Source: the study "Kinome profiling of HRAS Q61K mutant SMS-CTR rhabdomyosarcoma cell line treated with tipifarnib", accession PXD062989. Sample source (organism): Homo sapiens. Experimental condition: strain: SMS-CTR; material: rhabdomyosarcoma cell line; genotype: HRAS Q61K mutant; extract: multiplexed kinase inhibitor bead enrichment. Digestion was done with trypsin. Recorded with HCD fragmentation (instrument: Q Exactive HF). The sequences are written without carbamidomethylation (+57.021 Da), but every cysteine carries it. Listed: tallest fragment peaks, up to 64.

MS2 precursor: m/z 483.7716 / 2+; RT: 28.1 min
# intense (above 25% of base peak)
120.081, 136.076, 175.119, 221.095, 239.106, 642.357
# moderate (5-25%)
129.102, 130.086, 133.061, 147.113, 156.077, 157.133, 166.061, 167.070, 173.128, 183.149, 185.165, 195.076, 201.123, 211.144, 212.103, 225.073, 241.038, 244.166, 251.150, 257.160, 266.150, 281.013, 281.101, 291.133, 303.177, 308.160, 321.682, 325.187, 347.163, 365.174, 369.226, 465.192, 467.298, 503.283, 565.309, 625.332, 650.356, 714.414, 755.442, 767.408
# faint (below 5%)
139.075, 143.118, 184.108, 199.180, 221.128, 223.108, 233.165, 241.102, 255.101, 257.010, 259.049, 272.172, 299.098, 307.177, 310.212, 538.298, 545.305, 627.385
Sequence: NPLPLEQR
Estimated confidence: 98%
Also possible: n/a
Mods: none
Calculated mass: 965.5294 Da
Precursor mass error: -0.8 ppm
Bonds covered: 5 of 7
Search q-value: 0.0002
Precursor neutral mass: 965.529 Da
Peptide ends: one end was not made by the enzyme
Order taken from the database: N1-P2, L5-E6
Peak labels: 175.119 [y1], 184.108 [a2], 195.076 [b2-NH3], 212.103 [b2], 303.177 [y2], 307.177 [b3-H2O], 308.160 [b3-NH3], 321.682 [y5++], 325.187 [b3], 545.305 [y4], 625.332 [y5-NH3], 642.357 [y5], 755.442 [y6]